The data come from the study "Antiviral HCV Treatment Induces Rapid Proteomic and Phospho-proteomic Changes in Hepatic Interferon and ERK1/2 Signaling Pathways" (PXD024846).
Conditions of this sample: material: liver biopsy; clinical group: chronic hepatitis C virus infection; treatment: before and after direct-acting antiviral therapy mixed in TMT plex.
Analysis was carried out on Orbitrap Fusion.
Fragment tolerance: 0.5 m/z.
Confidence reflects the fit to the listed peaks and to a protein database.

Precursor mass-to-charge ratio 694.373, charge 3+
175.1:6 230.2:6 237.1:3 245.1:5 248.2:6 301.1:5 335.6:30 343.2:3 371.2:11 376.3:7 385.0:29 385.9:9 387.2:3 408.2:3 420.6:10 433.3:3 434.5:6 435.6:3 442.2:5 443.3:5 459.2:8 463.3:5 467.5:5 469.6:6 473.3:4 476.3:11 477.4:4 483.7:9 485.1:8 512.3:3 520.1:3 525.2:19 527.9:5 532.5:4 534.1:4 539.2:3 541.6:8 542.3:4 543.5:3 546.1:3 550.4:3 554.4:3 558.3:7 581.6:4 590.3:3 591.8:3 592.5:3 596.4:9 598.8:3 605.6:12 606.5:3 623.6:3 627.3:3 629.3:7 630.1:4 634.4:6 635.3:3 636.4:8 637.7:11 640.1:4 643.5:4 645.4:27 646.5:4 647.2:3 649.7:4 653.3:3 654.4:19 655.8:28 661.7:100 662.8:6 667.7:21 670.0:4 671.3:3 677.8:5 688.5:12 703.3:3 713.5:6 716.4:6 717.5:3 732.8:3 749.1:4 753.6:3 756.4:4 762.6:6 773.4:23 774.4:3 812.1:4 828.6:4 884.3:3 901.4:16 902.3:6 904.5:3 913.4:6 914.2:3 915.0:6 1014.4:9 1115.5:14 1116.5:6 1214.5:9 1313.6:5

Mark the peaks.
{"y1": 175.1, "b4-H3PO4^2+": 335.6, "b5-H3PO4^2+ or b4^2+": 385.0, "y8^2+": 387.2, "y4": 459.2, "b2": 473.3, "b6^2+": 483.7, "b7-H3PO4^2+": 485.1, "b8-H3PO4^2+": 541.6, "b9-H3PO4^2+": 605.6, "y6": 629.3, "b10-H3PO4^2+": 634.4, "precursor-H3PO4^3+": 661.7, "b11-H3PO4^2+": 677.8, "precursor-H2O^3+": 688.5, "b12-H3PO4^2+": 713.5, "y7": 716.4, "y7 iso1": 717.5, "y8": 773.4, "y8 iso1": 774.4, "y9": 901.4, "y9 iso1": 902.3, "y10": 1014.4, "y11": 1115.5, "y11 iso1": 1116.5, "y12": 1214.5, "y13": 1313.6}

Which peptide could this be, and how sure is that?
1. (+229.16)-SRQS(+79.97)VVTLQGSAVVANR: probable
2. (+229.16)-S(+79.97)RQSVVTLQGSAVVANR: outside chance
Too few site-determining ions to place the modification firmly.

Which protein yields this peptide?
Protein phosphatase Slingshot homolog 3 (SSH3, Q8TE77), residues 599 to 615.